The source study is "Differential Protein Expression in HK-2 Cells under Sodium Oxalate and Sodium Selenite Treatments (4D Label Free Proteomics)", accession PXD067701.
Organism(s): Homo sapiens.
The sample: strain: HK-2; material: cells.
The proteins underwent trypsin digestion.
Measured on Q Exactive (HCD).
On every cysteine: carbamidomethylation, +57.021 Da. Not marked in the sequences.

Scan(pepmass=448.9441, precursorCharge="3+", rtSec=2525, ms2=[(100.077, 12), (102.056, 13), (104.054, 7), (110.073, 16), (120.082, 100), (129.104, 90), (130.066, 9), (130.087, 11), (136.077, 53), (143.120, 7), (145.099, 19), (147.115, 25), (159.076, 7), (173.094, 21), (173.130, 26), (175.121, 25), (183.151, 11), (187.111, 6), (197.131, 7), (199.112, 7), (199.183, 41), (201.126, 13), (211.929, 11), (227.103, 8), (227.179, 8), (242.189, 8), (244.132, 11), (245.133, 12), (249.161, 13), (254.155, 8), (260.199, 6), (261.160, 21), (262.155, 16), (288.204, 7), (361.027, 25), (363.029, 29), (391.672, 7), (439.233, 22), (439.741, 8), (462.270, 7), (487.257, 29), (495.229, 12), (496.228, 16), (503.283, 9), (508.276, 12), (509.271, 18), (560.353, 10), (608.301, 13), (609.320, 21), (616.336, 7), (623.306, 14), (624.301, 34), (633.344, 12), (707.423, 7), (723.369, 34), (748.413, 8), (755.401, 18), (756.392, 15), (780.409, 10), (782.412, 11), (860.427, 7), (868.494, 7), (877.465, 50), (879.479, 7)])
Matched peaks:
  175.121 y1 +R
  262.155 y2 +S
  462.270 y4 +SI
  633.344 y6 +GN
  780.409 y7 +F
  877.465 y8 +P
  439.233 y8^2
  503.283 y9^2 +K
  227.179 b2 +LI
  860.427 y8-17
  199.183 a2
  120.082 immonium F
First choice: LILKPFGNSISR (almost certain)
Modified residues: none
Theoretical neutral mass: 1343.7925 Da
Precursor error: +13.3 ppm
Intensity explained: 27%
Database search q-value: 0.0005
From protein: Delta(14)-sterol reductase LBR (LBR, Q14739)
Neutral mass: 1343.810 Da
Peptide ends: one end was not made by the enzyme
Residues the ladder does not order: G7-N8, S9-I10